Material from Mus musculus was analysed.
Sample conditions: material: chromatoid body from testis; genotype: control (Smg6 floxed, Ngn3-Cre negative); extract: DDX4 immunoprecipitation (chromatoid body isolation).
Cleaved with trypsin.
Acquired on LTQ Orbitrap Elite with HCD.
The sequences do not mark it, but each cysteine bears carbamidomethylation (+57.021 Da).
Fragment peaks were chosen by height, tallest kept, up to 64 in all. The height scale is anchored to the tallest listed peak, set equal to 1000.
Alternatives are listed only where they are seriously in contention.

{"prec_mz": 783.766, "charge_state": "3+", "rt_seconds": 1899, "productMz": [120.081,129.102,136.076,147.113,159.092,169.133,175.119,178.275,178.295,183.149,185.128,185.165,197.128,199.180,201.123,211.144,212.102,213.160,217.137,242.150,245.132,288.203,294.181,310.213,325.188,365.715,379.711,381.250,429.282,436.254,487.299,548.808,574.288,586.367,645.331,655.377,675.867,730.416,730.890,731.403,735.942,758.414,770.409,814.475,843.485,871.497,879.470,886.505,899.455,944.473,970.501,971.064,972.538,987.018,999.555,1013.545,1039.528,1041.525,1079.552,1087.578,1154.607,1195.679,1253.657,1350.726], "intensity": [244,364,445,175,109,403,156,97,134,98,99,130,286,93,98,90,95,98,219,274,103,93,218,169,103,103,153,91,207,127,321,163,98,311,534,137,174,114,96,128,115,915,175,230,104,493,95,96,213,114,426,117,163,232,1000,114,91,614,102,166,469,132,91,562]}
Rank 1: TRTSQAILQPVLAAEDFTIFK, 99%
Mods: none | Calculated mass: 2348.2740 Da | Share of listed intensity explained: 63% | Bond coverage: 13 of 20 | From protein: Cilia- and flagella-associated protein 36 (Cfap36, Q8C6E0) | Protein positions: 90-110 | Organism: Mus musculus | Measured neutral mass: 2348.276 Da | Order not fixed by the main ion series: T1-Q5, F17-I19
Fragment assignments: b9 at 999.555; b7 at 758.414; y9 at 1041.525; y12 at 1350.726; b6 at 645.331; b8 at 871.497; y10 at 1154.607; int. PV-CO at 169.133; y1-H2O at 129.102; int. PV at 197.128; int. LQ at 242.150; immonium F at 120.081; y2 at 294.181; y7 at 899.455; y1 at 147.113; y6 at 770.409; y12(2+) at 675.867; int. PVL at 310.213; b10(2+) at 548.808; b7(2+) at 379.711; y5 at 655.377; b11 at 1195.679; int. VL-CO at 185.165; b8(2+) at 436.254; a7 at 730.416; int. QPV at 325.188; int. AI at 185.128; int. VL at 213.160; b5 at 574.288; y13-H2O(2+) at 730.890; int. PVLA at 381.250
Probable co-eluting peptide: MLPTIIADNAGYDSADLVAQLR [z=3] - y1 at 175.119; b2 at 245.132; y2 at 288.203; y4 at 487.299; y5 at 586.367; y7 at 814.475; y10 at 1087.578